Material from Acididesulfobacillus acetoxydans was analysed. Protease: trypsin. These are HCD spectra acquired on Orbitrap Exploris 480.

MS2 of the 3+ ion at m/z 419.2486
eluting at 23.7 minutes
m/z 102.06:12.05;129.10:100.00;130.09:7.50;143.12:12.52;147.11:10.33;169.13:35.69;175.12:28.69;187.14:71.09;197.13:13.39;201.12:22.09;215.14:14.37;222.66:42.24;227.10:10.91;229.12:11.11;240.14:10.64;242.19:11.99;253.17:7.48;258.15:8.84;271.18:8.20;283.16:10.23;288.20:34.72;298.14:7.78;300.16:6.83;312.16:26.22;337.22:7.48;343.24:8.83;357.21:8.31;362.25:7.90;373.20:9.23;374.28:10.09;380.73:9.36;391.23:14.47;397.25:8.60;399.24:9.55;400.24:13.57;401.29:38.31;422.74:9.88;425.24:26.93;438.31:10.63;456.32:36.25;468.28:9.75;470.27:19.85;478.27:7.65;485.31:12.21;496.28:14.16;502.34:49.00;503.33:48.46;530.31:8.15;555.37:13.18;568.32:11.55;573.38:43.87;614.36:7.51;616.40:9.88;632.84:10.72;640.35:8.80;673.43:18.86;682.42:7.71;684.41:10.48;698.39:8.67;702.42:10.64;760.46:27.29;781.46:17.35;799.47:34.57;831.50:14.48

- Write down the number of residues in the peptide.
  Residues: 12.

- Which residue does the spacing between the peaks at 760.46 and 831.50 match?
  Peak-to-peak difference 71.04; matches alanine (A), residue mass 71.04.

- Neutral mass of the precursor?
  1254.724 Da, from (m/z − 1.00728) × 3.

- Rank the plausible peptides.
  PVDLASGIEKVK, 0.99

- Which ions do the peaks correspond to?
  [(102.06, "E immonium"), (129.10, "y1-H2O"), (130.09, "y1-NH3"), (147.11, "y1"), (169.13, "a2"), (197.13, "b2"), (240.14, "internal SGI-H2O"), (258.15, "internal SGI"), (300.16, "internal DLA"), (312.16, "b3"), (337.22, "y6++"), (357.21, "internal EKV"), (374.28, "y3"), (380.73, "y7++"), (397.25, "a4"), (425.24, "b4"), (468.28, "a5"), (478.27, "b5-H2O"), (485.31, "y4-H2O"), (496.28, "b5"), (503.33, "y4"), (530.31, "y10++"), (616.40, "y5"), (673.43, "y6"), (760.46, "y7"), (831.50, "y8")]

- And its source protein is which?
  2Fe-2S ferredoxin-type iron-sulfur binding domain protein (DEACI_0771, A0A8S0XXD4), residues 109 to 120.

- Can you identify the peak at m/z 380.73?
  Peak at m/z 380.73, assigned y7++: the last 7 residues (SGIEKVK), charge 2+.